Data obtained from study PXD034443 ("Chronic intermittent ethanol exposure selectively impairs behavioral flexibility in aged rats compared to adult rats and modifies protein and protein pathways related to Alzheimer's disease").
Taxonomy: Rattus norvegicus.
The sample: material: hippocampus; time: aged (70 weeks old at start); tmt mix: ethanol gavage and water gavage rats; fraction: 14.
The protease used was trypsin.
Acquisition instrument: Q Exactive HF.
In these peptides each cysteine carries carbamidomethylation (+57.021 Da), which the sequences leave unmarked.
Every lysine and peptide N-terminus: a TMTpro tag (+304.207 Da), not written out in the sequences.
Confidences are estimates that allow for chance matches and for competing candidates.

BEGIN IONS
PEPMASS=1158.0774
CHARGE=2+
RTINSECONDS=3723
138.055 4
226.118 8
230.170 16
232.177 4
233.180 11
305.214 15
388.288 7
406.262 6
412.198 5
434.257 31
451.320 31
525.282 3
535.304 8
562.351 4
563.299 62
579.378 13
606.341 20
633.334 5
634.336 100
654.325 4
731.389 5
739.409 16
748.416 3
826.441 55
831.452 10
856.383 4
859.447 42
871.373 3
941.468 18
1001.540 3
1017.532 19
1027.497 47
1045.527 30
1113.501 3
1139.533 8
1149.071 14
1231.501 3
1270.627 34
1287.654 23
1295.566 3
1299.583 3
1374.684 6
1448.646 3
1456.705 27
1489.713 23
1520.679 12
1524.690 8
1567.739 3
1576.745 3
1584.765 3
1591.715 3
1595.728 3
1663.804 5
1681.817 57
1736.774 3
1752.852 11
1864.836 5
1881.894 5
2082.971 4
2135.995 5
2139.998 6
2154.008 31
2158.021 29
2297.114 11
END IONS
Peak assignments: y1 +K 451.32, y2 +Q 579.38, y3 +C 739.41, y4 +S 826.44, y5 +D 941.47, y8 +LES 1270.63, y9 +W 1456.71, y10 +Q 1584.77, y11 +P 1681.82, y12 +A 1752.85, y13 +E 1881.89, b1 +E 434.26, b2 +E 563.30, b3 +A 634.34, b4 +P 731.39, b5 +Q 859.45, b6 +W 1045.53, b8 +LE 1287.65, b9 +S 1374.68, b10 +D 1489.71, b11 +S 1576.75, b12 +C 1736.77, b13 +Q 1864.84, y2-NH3 562.35, y7-H2O 1139.53, y10-NH3 1567.74, y11-H2O 1663.80, a1 406.26, a2 535.30, a3 606.34, a5 831.45, a6 1017.53, prec-H2O++ 1149.07, PQ internal 226.12, PQW internal 412.20, PQWL internal 525.28, PQWLE internal 654.33, tag ion 305.21
Call: EEAPQWLESDSCQK
Confidence: confident
Error: +0.3 ppm
Share of listed intensity explained: 76%
Bonds covered: 12 of 13
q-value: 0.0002
Protein: WD repeat and FYVE domain-containing protein 1 (Wdfy1, A0A0G2K3L8)
Organism: Rattus norvegicus
Measured neutral mass: 2314.140 Da
Order not fixed by the main ion series: L7-E8